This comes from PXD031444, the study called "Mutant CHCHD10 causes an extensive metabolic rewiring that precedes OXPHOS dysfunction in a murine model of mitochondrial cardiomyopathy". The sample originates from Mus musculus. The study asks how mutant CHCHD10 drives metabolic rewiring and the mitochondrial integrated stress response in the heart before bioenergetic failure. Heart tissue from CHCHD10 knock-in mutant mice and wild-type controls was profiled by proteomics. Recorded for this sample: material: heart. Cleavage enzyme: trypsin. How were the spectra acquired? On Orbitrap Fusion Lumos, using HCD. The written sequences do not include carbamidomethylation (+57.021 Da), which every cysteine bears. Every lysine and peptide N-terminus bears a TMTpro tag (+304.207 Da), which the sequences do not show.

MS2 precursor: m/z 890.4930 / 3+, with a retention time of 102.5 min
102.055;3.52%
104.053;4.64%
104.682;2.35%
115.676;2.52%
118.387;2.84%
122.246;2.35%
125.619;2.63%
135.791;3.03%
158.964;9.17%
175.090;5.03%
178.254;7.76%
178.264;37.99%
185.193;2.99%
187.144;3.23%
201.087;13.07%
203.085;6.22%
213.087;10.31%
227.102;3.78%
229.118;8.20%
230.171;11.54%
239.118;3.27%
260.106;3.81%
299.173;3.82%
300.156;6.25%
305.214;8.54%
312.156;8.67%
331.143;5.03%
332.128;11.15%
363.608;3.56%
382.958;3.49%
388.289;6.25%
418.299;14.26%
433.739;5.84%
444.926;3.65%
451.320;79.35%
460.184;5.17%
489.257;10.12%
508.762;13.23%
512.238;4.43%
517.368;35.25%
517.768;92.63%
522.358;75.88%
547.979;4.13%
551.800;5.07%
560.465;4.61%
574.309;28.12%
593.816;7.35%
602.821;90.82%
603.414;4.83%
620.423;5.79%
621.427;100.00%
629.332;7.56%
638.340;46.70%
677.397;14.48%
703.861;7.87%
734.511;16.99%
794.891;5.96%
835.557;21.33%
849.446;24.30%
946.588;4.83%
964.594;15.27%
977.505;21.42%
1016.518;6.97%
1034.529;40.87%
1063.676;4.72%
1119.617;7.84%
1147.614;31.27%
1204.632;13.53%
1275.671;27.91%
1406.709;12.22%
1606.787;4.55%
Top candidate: LVCGDQGLGAMAEVETIVAK
Confidence: 99%
Modifications: only the fixed ones
Formula: C103[13C]14H199N25[15N]4O36S2
Precursor error: +5.5 ppm
Bond coverage: 17 of 19
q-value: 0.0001
From protein: Phosphopantothenoylcysteine decarboxylase (Ppcdc, Q8BZB2)
Location: 171-190
Species: Mus musculus
Precursor neutral mass: 2668.457 Da
Interpreted peaks: 102.06 -> Imm-E | 104.05 -> Imm-M | 175.09 -> AM-CO internal | 201.09 -> AE internal | 203.09 -> AM internal | 229.12 -> EV internal | 260.11 -> VC internal | 299.17 -> QGL internal | 300.16 -> AEV internal | 305.21 -> intact tag | 331.14 -> GAMA internal | 332.13 -> MAE internal | 418.30 -> b1 | 451.32 -> y1 | 517.37 -> b2 | 522.36 -> y2 | 603.41 -> y3-H2O | 621.43 -> y3 | 677.40 -> b3 | 734.51 -> y4 | 835.56 -> y5 | 849.45 -> b5 | 946.59 -> y6-H2O | 964.59 -> y6 | 977.51 -> b6 | 1016.52 -> b7-H2O | 1034.53 -> b7 | 1063.68 -> y7 | 1119.62 -> a8 | 1147.61 -> b8 | 1204.63 -> b9 | 1275.67 -> b10 | 1406.71 -> b11 | 1606.79 -> b13